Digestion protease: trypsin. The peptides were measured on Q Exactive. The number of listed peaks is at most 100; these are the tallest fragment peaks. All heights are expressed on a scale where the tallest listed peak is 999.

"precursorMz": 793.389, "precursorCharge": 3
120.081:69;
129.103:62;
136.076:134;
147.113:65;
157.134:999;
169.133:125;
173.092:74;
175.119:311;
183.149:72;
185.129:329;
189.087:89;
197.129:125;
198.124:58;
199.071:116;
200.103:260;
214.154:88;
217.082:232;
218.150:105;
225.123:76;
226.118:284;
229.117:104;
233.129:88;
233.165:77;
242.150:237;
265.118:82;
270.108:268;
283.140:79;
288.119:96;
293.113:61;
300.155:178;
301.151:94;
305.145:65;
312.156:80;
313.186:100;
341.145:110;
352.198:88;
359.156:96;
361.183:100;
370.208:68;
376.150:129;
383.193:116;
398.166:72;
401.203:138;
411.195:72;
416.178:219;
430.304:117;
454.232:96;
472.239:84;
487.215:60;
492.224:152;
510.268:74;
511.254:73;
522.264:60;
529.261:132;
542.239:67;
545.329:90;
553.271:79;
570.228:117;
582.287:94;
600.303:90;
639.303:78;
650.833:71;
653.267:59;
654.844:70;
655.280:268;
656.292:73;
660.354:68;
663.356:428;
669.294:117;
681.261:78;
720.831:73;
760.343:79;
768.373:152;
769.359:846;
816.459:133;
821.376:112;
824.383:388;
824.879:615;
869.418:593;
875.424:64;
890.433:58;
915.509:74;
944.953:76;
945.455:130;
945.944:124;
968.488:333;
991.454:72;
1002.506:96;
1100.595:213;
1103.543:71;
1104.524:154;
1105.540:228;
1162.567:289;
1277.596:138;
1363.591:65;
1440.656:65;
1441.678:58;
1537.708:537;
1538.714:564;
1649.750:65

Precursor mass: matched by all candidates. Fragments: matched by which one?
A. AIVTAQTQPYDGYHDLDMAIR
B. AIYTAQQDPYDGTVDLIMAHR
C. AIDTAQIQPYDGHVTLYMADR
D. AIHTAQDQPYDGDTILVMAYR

Answer: C, AIDTAQIQPYDGHVTLYMADR.

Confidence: confident, 99%
Ions assigned: 157.134 [a(2)]; 769.359 [y(13)^2+]; 824.879 [y(14)-NH3^2+]; 869.418 [y(7)]; 1538.714 [y(13) isotope]; 1537.708 [y(13)]; 968.488 [y(8)]; 185.129 [b(2)]; 175.119 [y(1)]; 1162.567 [y(10)]; 226.118 [int QP]; 655.280 [y(5)]; 270.108 [int DTA-H2O]; 200.103 [int AQ]; 242.150 [int QI]; 217.082 [int DT]; 1105.540 [y(9)]; 416.178 [int DTAQ]; 300.155 [b(3)]; 492.224 [y(4)]; 768.373 [y(6)]; 401.203 [b(4)]; 1277.596 [y(11)]; 136.076 [imm Y]; 945.455 [y(16)-NH3^2+]; 376.150 [int PYD]; 945.944 [y(16)-NH3^2+ isotope]; 570.228 [int PYDGH]; 669.294 [int PYDGHV]; 383.193 [b(4)-H2O]; 199.071 [int DT-H2O]; 229.117 [int ID]; 313.186 [int AQI]; 361.183 [y(3)]; 288.119 [int DTA]; 454.232 [b(5)-H2O]; 582.287 [b(6)-H2O]; 301.151 [int TAQ]; 600.303 [b(6)]; 189.087 [int DT-CO]; 214.154 [int QI-CO]; 472.239 [b(5)]; 283.140 [int TAQ-H2O]; 553.271 [y(9)^2+]; 639.303 [y(11)^2+]; 944.953 [y(16)-H2O^2+]; 173.092 [int TA]; 656.292 [y(5) isotope]; 720.831 [y(12)^2+]; 370.208 [int QIQ]; 1440.656 [y(12)]; 1441.678 [y(12) isotope]; 198.124 [int QP-CO]